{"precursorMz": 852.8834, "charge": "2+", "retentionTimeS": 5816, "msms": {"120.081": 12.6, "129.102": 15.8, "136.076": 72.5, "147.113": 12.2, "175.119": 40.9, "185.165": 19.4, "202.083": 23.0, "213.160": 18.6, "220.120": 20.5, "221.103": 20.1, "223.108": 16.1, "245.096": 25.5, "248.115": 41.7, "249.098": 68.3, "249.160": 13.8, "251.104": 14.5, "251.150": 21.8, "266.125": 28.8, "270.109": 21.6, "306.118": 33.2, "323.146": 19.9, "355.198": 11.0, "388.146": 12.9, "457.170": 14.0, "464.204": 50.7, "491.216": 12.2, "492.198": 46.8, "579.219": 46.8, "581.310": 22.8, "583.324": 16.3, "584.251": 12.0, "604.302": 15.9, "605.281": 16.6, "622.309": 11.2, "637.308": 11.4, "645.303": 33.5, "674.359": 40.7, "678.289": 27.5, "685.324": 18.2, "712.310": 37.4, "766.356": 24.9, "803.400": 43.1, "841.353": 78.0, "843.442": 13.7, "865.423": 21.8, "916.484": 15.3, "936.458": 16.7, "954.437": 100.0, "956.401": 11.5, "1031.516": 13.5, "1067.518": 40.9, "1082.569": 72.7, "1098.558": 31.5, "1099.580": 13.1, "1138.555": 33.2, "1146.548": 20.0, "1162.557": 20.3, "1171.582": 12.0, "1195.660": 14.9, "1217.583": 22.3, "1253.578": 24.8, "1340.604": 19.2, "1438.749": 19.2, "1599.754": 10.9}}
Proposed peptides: unidentified

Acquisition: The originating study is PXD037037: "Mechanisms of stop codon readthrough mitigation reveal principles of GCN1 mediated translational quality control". The study's record names Caenorhabditis elegans and Homo sapiens. Proteins were cut into peptides with trypsin. Fragmentation was carried out by HCD, with Q Exactive HF as the instrument.